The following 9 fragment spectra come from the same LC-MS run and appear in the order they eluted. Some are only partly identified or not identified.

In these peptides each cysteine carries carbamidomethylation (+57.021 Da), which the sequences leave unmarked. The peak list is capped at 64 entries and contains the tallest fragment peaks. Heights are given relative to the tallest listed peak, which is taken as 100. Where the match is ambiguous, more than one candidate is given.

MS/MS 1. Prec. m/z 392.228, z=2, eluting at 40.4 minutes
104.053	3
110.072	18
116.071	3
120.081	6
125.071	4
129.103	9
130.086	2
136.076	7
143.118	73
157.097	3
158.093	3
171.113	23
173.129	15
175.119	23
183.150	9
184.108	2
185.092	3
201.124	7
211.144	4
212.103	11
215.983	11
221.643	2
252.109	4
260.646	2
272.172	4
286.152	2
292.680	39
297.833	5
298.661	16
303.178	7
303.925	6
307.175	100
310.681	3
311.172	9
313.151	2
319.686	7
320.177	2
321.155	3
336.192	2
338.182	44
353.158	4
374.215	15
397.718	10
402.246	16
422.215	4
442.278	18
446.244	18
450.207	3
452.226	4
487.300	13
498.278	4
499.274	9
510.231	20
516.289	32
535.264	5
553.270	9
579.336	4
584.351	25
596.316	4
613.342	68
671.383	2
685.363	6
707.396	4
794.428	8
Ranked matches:
  GLPNVQR: 99%
PTMs: none | Molecular formula: C33H58N12O10 | Intensity explained: 51% | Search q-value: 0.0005 | Residues the ladder does not order: G1-L2
Annotated peaks:
  143.118 a2
  158.093 y1-NH3
  171.113 b2
  175.119 y1
  183.150 internal-LP-CO
  184.108 internal-PN-CO
  211.144 internal-LP
  212.103 internal-PN
  286.152 y2-NH3
  298.661 y5-NH3^2+
  303.178 y2
  307.175 y5^2+
  311.172 internal-PNV
  402.246 y3
  498.278 y4-H2O
  516.289 y4
  596.316 y5-NH3
  613.342 y5

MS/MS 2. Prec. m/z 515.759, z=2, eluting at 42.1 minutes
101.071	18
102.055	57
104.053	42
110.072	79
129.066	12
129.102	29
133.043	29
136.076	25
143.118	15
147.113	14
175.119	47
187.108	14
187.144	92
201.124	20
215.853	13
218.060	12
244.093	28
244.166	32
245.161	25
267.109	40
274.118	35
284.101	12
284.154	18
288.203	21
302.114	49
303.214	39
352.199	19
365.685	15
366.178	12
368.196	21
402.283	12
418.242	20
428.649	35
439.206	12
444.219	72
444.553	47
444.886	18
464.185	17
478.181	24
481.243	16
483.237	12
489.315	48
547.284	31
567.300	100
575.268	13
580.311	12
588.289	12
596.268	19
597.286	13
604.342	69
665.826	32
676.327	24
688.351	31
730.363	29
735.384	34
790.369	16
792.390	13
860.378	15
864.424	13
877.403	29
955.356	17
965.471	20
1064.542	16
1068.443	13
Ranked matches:
  AGDVLEDSPK: 90%
PTMs: none | Molecular formula: C43H71N11O18 | Intensity explained: 13% | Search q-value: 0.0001 | Residues the ladder does not order: A1-G2, E6-S8
Annotated peaks:
  101.071 a2
  102.055 imm(E)
  129.066 b2
  129.102 y1-H2O
  147.113 y1
  244.093 b3
  244.166 y2
  575.268 y5
  688.351 y6
Likely co-fragmented peptide: CGQEEHDVLLSNEEDRK, 4+, precursor 515.24. Ions: b2 218.060, y2 303.214, y3 418.242, y4 547.284, y5 676.327, y6 790.369, y7 877.403, b8 955.356, b9 1068.443

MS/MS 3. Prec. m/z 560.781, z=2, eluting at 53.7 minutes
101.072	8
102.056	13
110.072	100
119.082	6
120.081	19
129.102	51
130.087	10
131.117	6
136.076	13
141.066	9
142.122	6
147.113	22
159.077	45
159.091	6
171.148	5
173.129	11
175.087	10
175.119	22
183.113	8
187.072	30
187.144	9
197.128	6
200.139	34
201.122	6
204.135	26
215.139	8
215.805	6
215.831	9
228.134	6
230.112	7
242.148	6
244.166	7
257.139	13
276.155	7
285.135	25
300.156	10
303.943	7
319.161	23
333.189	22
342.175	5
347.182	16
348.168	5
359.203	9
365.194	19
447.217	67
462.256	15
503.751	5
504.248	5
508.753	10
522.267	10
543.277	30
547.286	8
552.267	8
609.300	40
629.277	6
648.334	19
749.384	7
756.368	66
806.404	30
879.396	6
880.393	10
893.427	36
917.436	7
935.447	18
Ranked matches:
  NIHFSYPSR: 99%
PTMs: none | Molecular formula: C51H73N15O14 | Intensity explained: 47% | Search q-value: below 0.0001 | Residues the ladder does not order: N1-I2, P7-S8
Annotated peaks:
  110.072 imm(H)
  120.081 imm(F)
  136.076 imm(Y)
  175.119 y1
  200.139 a2
  228.134 b2
  257.139 internal-HF-CO
  285.135 internal-HF
  342.175 y3-NH3
  347.182 b3-H2O
  348.168 b3-NH3
  359.203 y3
  365.194 b3
  447.217 y7^2+
  522.267 y4
  552.267 parent-NH3^2+
  609.300 y5
  756.368 y6
  893.427 y7

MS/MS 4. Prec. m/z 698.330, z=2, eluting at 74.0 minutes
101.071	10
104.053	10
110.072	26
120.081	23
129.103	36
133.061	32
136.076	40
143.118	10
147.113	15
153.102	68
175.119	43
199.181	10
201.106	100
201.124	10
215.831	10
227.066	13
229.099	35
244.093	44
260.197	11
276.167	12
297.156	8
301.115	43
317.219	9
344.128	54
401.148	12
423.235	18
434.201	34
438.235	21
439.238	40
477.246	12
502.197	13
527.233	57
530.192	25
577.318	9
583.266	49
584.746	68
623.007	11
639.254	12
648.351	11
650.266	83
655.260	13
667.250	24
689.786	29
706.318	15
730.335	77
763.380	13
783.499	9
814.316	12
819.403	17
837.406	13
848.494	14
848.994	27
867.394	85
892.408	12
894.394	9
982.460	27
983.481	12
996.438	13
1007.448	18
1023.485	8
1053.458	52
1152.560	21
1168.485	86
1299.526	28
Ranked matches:
  DQGLYINDGSWK: 90%
PTMs: none | Molecular formula: C62H90N16O21 | Intensity explained: 17% | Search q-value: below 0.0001 | Residues the ladder does not order: D1-Q2, N7-D8, G9-W11
Annotated peaks:
  101.071 imm(Q)
  129.103 y1-H2O
  136.076 imm(Y)
  147.113 y1
  227.066 b2-NH3
  244.093 b2
  301.115 b3
  477.246 y4
  706.318 y6
  819.403 y7
  982.460 y8
  1152.560 y10

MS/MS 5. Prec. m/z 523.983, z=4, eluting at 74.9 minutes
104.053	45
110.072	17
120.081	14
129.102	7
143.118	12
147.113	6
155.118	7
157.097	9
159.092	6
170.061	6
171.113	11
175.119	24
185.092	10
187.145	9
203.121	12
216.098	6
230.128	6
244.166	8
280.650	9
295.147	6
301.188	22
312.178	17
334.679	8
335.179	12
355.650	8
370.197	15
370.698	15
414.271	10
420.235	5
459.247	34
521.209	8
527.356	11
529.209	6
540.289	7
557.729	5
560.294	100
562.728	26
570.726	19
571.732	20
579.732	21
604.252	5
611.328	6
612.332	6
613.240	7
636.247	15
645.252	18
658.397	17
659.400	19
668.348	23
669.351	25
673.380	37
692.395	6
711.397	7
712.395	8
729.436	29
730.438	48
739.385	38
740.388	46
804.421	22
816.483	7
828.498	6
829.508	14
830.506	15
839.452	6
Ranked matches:
  PSQMEHAM(+15.99)ETMMLTFHR: 55%
  PSQMEHAMETM(+15.99)MLTFHR: 35%
  PSQM(+15.99)EHAMETMMLTFHR: 5%
Same sequence; the site is what is uncertain.
Annotated peaks (first sequence):
  104.053 imm(M)
  110.072 imm(H)
  120.081 imm(F)
  157.097 a2
  175.119 y1
  185.092 b2
  216.098 internal-SQ
  230.128 y3^2+
  280.650 y4^2+
  312.178 y2
  355.650 b6^2+
  459.247 y3
  529.209 b9^2+
  560.294 y4
  570.726 b10-H2O^2+
  579.732 b10^2+
  636.247 b11-H2O^2+
  645.252 b11^2+
  673.380 y5
  804.421 y6

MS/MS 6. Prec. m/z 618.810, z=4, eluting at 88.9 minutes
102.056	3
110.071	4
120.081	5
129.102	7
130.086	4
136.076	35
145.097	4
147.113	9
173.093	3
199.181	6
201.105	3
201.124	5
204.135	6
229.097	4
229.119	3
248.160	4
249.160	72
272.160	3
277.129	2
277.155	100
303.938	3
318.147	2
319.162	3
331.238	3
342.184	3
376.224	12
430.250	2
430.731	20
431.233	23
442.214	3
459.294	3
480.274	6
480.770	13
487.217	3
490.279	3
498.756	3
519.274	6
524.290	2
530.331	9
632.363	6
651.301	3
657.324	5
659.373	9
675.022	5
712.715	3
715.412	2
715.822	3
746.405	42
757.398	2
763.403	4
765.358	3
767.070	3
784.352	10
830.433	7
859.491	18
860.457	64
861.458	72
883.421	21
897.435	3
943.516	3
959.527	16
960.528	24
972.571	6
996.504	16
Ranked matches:
  GRLYPWGIVEVENPGHCDFVK: 90%
PTMs: only the fixed ones | Molecular formula: C113H166N30O31S | Intensity explained: 14% | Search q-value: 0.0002 | Residues the ladder does not order: G1-Y4, P5-G7, V11-N13, P14-V20
Annotated peaks:
  102.056 imm(E)
  110.071 imm(H)
  120.081 imm(F)
  129.102 y1-H2O
  130.086 y1-NH3
  136.076 imm(Y)
  147.113 y1
  376.224 y3-NH3
  490.279 b4
  651.301 y11^2+
  715.822 y12^2+
  757.398 b13^2+
  765.358 y13^2+
  830.433 b7
  943.516 b8
Likely co-fragmented peptide: YKEEYAVLISEAQAIK, 3+, precursor 619.00. Ions: y4 459.294, y5 530.331, y6 659.373, y7 746.405, b6 784.352, y8 859.491, b7 883.421, y9 972.571, b8 996.504

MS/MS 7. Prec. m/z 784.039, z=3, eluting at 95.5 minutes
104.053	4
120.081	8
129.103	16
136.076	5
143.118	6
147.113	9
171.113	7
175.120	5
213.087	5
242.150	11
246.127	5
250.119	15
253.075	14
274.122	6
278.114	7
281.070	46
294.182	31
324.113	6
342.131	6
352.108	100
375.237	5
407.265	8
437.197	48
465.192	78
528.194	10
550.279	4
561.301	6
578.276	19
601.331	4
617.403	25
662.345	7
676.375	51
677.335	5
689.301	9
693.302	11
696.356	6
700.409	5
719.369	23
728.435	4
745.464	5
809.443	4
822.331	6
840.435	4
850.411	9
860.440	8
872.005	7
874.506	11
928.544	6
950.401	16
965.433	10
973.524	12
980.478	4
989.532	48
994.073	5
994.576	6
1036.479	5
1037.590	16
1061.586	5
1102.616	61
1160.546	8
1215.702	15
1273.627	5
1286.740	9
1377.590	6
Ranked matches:
  MKLDIVCIPDEADMGTADSLR: 90%
PTMs: only the fixed ones | Molecular formula: C97H164N26O35S3 | Intensity explained: 13% | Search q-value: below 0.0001 | Residues the ladder does not order: M1-I5, P9-E11, A17-D18, S19-L20
Annotated peaks:
  104.053 imm(M)
  175.120 y1
  375.237 y3
  561.301 y5
  601.331 b5
  662.345 y6
  689.301 y13^2+
  700.409 b6
  719.369 y7
  850.411 y8
  860.440 b7
  965.433 y9
  973.524 b8
  1036.479 y10
  1377.590 y13

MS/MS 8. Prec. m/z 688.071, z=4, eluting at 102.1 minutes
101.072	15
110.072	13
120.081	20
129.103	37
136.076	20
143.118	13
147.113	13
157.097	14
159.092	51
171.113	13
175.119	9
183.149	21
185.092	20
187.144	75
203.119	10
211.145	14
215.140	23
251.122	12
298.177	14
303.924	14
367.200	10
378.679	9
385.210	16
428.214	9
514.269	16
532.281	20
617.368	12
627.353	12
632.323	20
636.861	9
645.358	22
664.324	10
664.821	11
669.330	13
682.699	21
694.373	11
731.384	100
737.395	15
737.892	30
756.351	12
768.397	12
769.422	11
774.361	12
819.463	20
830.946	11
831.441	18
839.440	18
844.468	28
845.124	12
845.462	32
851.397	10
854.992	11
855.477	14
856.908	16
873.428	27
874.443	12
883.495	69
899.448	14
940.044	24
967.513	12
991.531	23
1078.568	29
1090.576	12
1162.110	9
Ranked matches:
  MEKLEGYWGEAQSLCQAVDEHLR: 90%
PTMs: only the fixed ones | Molecular formula: C118H181N33O39S2 | Intensity explained: 19% | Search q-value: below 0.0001 | Residues the ladder does not order: E2-Y7, G9-Q12, S13-C15, D19-L22
Annotated peaks:
  101.072 imm(Q)
  110.072 imm(H)
  136.076 imm(Y)
  159.092 imm(W)
  175.119 y1
  664.324 y11^2+
  664.821 y11^2+ isotope
  669.330 y5
  768.397 y6
  839.440 y7
  851.397 b7
  856.908 y15^2+
  873.428 y22^3+
  967.513 y8

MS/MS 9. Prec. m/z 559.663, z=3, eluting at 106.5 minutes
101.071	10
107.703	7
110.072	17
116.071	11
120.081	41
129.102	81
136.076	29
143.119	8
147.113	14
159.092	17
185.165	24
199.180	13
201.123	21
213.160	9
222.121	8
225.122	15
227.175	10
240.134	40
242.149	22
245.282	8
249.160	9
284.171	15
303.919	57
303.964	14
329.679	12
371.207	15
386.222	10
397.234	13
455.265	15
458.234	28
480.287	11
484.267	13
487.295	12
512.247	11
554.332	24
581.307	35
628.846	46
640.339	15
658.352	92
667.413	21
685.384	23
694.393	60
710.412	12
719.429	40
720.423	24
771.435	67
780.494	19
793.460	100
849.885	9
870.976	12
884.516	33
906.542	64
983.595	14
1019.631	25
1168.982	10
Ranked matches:
  (-17.03)-QKPPFLVLLVTSSHK: 99%
PTMs: cyclisation to pyroglutamate on the N-terminus | Molecular formula: C80H129N19O20 | Intensity explained: 72% | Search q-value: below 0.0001 | Residues the ladder does not order: Q1-K2, P3-F5, V10-T11
Annotated peaks:
  101.071 imm(Q)
  110.072 imm(H)
  120.081 imm(F)
  129.102 y1-H2O
  147.113 y1
  185.165 internal-LV-CO
  199.180 internal-LL-CO
  201.123 internal-VT
  213.160 internal-LV
  222.121 b2-H2O
  227.175 internal-LL
  240.134 b2
  284.171 y2
  329.679 y6^2+
  371.207 y3
  386.222 y7^2+
  397.234 b7^2+
  455.265 internal-PPFL
  458.234 y4
  554.332 internal-PPFLV
  581.307 b5
  640.339 y6-H2O
  658.352 y6
  667.413 internal-PPFLVL
  694.393 b6
  710.412 y13-H2O^2+
  719.429 y13^2+
  771.435 y7
  793.460 b7
  884.516 y8
  906.542 b8
  983.595 y9
  1019.631 b9

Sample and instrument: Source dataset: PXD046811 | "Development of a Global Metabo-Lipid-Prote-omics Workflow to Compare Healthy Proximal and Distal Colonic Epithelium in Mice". Taxon: Mus musculus. The sample: genotype: wild type; health: healthy. For digestion, trypsin was used. Fragmentation: HCD; instrument: Q Exactive HF-X.